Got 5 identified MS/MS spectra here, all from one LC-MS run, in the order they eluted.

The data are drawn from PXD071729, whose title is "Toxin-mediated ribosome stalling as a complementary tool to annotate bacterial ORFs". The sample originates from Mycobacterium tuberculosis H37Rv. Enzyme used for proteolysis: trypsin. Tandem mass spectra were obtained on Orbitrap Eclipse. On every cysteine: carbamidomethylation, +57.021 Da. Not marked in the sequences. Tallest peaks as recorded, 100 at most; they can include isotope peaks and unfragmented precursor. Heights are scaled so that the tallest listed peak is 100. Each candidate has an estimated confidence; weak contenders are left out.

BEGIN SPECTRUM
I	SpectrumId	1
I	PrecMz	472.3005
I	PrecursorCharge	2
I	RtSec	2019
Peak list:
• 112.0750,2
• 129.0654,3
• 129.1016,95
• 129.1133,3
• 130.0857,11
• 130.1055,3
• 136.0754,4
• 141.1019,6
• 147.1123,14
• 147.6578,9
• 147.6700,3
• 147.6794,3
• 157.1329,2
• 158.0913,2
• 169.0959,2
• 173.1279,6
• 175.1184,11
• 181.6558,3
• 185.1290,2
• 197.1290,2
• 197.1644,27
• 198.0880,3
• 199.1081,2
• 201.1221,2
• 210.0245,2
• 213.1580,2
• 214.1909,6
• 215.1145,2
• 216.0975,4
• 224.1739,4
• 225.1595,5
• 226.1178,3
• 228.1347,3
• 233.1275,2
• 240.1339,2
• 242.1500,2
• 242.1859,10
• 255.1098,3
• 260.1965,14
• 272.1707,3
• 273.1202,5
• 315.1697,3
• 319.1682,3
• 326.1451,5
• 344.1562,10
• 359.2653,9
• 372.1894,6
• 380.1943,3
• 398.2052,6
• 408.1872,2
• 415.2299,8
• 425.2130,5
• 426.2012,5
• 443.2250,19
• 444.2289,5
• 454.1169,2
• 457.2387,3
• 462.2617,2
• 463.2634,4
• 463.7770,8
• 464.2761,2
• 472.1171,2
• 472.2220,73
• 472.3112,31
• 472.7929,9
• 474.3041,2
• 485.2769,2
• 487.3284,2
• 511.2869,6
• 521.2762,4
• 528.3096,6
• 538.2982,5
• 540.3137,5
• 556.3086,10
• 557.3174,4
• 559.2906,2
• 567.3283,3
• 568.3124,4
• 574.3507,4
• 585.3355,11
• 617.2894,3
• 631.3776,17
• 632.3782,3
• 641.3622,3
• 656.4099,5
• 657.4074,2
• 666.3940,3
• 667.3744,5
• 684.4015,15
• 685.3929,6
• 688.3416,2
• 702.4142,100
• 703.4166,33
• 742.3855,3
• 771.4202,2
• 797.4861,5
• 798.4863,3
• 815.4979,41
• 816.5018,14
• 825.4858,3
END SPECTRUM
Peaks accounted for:
- 147.11: y1+ +K
- 260.20: y2+ +L
- 359.27: y3+ +V
- 487.33: y4+ +Q
- 574.35: y5+ +S
- 631.38: y6+ +G
- 702.41: y7+ +A
- 815.50: y8+ +I
- 242.19: b2+ +KI
- 585.34: b6+
- 684.40: b7+ +V
- 797.49: b8+ +L
- 129.10: y1-H2O+
- 130.09: y1-NH3+
- 685.39: y7-NH3+
- 224.17: b2-H2O+
- 225.16: b2-NH3+
- 567.33: b6-H2O+
- 568.31: b6-NH3+
- 666.39: b7-H2O+
- 667.37: b7-NH3+
- 214.19: a2+
- 656.41: a7+
- 129.07: internal AG
- 157.13: internal IA-CO
- 185.13: internal IA
- 198.09: internal SQ-H2O
- 213.16: internal VL
- 216.10: internal SQ
- 228.13: internal QV
- 242.15: internal IAG
- 255.11: internal GSQ-H2O
- 273.12: internal GSQ
- 344.16: internal AGSQ
- 372.19: internal GSQV
- 130.11: y1-H2O+ isotope
- 632.38: y6+ isotope
- 657.41: a7+ isotope
- 703.42: y7+ isotope
- 798.49: b8+ isotope
- 816.50: y8+ isotope
Possible sequences:
#1 KIAGSQVLK [99%]
Modifications: none
Matched intensity: 57%
Residues the ladder does not order: none

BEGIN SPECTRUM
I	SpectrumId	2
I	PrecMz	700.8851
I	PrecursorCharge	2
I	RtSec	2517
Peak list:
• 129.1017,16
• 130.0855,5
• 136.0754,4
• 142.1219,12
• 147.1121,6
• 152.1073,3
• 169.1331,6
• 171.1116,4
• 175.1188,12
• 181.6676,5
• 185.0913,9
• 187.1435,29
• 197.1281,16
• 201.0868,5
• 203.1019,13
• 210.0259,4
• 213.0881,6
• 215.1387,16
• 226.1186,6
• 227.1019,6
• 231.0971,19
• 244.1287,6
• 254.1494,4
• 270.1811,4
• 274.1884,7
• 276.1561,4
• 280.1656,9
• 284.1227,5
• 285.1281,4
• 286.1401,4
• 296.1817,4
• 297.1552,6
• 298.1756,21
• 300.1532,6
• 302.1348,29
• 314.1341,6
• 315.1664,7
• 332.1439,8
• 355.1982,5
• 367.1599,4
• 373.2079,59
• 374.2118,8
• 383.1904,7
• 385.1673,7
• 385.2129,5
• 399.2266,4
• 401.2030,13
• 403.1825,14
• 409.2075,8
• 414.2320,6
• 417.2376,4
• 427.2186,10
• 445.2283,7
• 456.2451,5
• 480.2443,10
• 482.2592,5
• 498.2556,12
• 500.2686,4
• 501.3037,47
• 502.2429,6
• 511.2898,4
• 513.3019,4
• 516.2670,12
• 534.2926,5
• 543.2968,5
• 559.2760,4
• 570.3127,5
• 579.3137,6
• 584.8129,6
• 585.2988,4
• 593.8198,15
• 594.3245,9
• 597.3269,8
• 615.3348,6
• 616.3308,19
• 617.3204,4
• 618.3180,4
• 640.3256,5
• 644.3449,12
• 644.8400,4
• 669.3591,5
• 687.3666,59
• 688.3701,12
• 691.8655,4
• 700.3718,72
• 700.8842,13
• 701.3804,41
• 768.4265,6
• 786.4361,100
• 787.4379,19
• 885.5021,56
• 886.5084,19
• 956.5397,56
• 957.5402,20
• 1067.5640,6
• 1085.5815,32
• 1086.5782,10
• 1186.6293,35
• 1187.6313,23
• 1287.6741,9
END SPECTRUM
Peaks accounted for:
- 147.11: y1+ +K
- 276.16: y2+ +E
- 373.21: y3+ +P
- 501.30: y4+ +K
- 616.33: y5+ +D
- 687.37: y6+ +A
- 786.44: y7+ +V
- 885.50: y8+ +V
- 956.54: y9+ +A
- 1085.58: y10+ +E
- 543.30: y10++
- 1186.63: y11+ +T
- 593.82: y11++
- 1287.67: y12+ +T
- 644.34: y12++
- 215.14: b2+ +LT
- 445.23: b4+ +TE
- 516.27: b5+ +A
- 615.33: b6+ +V
- 129.10: y1-H2O+
- 130.09: y1-NH3+
- 355.20: y3-H2O+
- 669.36: y6-H2O+
- 768.43: y7-H2O+
- 1067.56: y10-H2O+
- 534.29: y10-H2O++
- 584.81: y11-H2O++
- 197.13: b2-H2O+
- 298.18: b3-H2O+
- 427.22: b4-H2O+
- 498.26: b5-H2O+
- 597.33: b6-H2O+
- 187.14: a2+
- 700.88: prec++
- 171.11: internal AV
- 185.09: internal TT-H2O
- 201.09: internal EA
- 203.10: internal TT
- 213.09: internal TE-H2O
- 227.10: internal PE
- 231.10: internal TE
- 244.13: internal DK
- 270.18: internal AVV
- 284.12: internal TEA-H2O
- 286.14: internal VAD
- 300.15: internal EAV
- 302.13: internal TEA
- 314.13: internal TTE-H2O
- 315.17: internal ADK
- 332.14: internal TTE
- 399.23: internal EAVV
- 401.20: internal TEAV
- 403.18: internal TTEA
- 414.23: internal VADK
- 374.21: y3+ isotope
- 594.32: y11++ isotope
- 688.37: y6+ isotope
- 787.44: y7+ isotope
- 886.51: y8+ isotope
- 957.54: y9+ isotope
- 1086.58: y10+ isotope
- 1187.63: y11+ isotope
Possible sequences:
#1 LTTEAVVADKPEK [99%]
Modifications: none
Matched intensity: 76%
Residues the ladder does not order: none

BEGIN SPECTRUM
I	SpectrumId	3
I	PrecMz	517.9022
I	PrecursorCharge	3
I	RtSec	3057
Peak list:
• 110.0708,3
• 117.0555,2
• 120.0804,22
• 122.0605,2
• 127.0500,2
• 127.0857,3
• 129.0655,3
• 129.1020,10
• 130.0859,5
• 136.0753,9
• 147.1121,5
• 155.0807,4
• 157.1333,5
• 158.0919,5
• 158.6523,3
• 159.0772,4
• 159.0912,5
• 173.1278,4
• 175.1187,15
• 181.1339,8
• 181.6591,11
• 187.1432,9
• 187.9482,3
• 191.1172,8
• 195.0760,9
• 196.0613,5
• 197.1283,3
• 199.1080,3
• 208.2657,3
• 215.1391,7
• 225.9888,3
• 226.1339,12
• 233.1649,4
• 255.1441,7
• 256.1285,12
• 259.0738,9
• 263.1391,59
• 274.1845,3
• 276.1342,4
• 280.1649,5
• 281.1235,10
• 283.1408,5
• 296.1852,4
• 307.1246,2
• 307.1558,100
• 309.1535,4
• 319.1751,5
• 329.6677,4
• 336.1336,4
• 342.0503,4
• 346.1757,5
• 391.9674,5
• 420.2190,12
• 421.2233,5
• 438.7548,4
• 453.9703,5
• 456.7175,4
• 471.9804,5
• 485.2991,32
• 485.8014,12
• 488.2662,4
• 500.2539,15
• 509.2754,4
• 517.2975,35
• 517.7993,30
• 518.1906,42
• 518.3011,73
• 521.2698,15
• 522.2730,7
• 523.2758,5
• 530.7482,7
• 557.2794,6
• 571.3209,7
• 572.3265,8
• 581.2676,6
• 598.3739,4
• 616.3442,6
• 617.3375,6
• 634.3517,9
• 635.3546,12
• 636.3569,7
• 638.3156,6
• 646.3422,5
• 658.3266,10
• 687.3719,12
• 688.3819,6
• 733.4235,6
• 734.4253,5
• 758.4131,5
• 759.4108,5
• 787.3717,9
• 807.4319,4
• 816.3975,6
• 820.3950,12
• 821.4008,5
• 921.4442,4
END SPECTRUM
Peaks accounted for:
- 175.12: y1+ +R
- 319.18: y3+ +SG
- 420.22: y4+ +T
- 557.28: y5+ +H
- 658.33: y6+ +T
- 329.67: y6++
- 787.37: y7+ +E
- 530.75: y9++ +SW
- 581.27: y10++ +T
- 158.09: y1-NH3+
- 259.07: b2-H2O+
- 110.07: imm H
- 159.09: imm W
- 421.22: y4+ isotope
Possible sequences:
#1 EM(+15.99)LTSWETHTSGR selected as M+1 [90%]
Modifications: oxidation on M2
Matched intensity: 11%
Residues the ladder does not order: E1-L3, S5-W6, S11-G12

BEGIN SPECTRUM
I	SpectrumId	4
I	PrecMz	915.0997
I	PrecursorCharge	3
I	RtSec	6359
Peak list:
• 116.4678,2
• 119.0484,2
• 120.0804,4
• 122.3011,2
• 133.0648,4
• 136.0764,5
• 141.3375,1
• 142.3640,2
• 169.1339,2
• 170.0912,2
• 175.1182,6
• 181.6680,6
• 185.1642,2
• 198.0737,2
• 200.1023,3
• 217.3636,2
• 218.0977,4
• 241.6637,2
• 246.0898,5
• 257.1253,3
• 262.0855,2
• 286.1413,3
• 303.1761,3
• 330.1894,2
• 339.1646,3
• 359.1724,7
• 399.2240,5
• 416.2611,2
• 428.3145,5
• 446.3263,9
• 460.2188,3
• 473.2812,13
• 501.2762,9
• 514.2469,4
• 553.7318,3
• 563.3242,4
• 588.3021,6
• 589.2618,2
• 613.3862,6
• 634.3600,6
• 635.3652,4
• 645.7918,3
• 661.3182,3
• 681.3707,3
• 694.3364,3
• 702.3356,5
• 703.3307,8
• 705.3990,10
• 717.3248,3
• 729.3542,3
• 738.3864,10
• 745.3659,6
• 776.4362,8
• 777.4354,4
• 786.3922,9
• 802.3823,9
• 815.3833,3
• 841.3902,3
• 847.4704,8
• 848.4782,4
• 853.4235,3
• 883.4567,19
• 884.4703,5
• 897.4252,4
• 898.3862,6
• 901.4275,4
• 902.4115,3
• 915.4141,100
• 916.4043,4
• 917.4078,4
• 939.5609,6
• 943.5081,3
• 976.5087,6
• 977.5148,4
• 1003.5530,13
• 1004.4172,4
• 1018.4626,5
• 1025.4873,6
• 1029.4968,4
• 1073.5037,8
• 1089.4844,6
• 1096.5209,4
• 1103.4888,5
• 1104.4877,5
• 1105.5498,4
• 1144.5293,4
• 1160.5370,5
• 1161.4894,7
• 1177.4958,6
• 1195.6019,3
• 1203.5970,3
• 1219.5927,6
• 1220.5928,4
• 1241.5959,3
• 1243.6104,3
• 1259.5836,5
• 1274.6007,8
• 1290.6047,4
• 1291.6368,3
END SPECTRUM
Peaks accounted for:
- 175.12: y1+ +R
- 303.18: y3+ +AG
- 416.26: y4+ +L
- 563.32: y5+ +F
- 634.36: y6+ +A
- 705.40: y7+ +A
- 776.44: y8+ +A
- 847.47: y9+ +A
- 976.51: y10+ +E
- 1105.55: y11+ +E
- 1219.59: y12+ +N
- 200.10: b2+ +QA
- 257.13: b3+ +G
- 1004.42: b11+
- 1103.49: b12+ +V
- 729.35: y15-H2O++
- 339.16: b4-NH3+
- 120.08: imm F
- 136.08: imm Y
- 635.37: y6+ isotope
- 777.44: y8+ isotope
- 848.48: y9+ isotope
- 977.51: y10+ isotope
- 1104.49: b12+ isotope
- 1220.59: y12+ isotope
Possible sequences:
#1 QAGVAGGCMTAVYNAANEEAAAAFLAGR selected as M+2 [98%]
Modifications: only the fixed ones
Matched intensity: 21%
Residues the ladder does not order: Q1-A2, V4-A11, Y13-A16, A26-G27

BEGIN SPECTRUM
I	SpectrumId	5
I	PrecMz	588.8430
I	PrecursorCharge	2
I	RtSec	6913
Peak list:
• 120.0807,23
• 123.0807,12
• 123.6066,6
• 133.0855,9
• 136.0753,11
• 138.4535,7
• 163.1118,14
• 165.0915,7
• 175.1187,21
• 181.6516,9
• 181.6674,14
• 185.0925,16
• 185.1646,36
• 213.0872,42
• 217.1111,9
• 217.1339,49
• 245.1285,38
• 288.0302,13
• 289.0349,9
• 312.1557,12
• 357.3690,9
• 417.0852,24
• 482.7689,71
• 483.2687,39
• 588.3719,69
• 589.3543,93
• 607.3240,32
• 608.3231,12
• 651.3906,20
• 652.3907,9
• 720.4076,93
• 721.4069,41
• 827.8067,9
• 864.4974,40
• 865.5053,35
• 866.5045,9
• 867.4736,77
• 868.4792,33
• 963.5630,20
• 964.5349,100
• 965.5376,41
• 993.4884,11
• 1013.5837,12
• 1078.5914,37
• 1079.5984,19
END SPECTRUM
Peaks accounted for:
- 175.12: y1+ +R
- 607.32: y4+ +EW(+3.99)L
- 720.41: y5+ +I
- 867.47: y6+ +F
- 964.53: y7+ +P
- 482.77: y7++
- 185.16: a2+
- 217.13: internal PF-CO
- 245.13: internal PF
- 120.08: imm F
- 483.27: y7++ isotope
- 608.32: y4+ isotope
- 721.41: y5+ isotope
- 868.48: y6+ isotope
- 965.54: y7+ isotope
Possible sequences:
#1 LVPFIEW(+3.99)LR [85%]
Modifications: oxidation to kynurenine on W7
Matched intensity: 54%
Residues the ladder does not order: L1-V2, E6-L8